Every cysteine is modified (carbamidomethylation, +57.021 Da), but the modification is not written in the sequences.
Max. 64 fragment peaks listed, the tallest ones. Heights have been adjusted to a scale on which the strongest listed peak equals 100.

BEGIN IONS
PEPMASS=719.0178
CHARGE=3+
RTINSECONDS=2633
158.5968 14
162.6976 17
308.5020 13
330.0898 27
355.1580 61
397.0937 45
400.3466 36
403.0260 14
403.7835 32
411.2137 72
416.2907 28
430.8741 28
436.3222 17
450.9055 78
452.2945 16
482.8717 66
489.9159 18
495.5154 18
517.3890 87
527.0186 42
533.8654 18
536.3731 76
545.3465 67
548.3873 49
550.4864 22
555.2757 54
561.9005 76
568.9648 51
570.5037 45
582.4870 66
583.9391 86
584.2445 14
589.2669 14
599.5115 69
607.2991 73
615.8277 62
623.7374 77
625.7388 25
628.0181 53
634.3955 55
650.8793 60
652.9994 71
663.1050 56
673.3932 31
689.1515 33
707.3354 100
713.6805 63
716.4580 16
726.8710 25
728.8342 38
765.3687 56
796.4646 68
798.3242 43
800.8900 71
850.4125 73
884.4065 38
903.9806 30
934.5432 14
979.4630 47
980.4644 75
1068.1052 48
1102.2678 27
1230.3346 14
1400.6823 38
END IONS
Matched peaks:
416.2907 → y3+
545.3465 → y4+
673.3932 → y5+
1400.6823 → y10+
765.3687 → y11++
800.8900 → y12++
850.4125 → y13++
555.2757 → b5+
884.4065 → b8+
Top candidate: TPEQVAEEEY[Phospho]LLQELRK
Est. probability: 99%
Modified residues: phosphorylation on Y10
Elemental formula: C91H148N23O35P
Calculated mass: 2154.0246 Da
Error: +3.2 ppm
Cleavages seen: 8 of 16
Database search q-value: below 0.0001
Protein's organism: Homo sapiens
Observed mass: 2154.032 Da

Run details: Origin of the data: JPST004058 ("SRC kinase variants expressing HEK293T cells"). Sample from Homo sapiens. Experimental condition: strain: HEK293T; material: cell lysate; extract: TiO2 phosphopeptide enrichment. Protein digestion was performed with trypsin.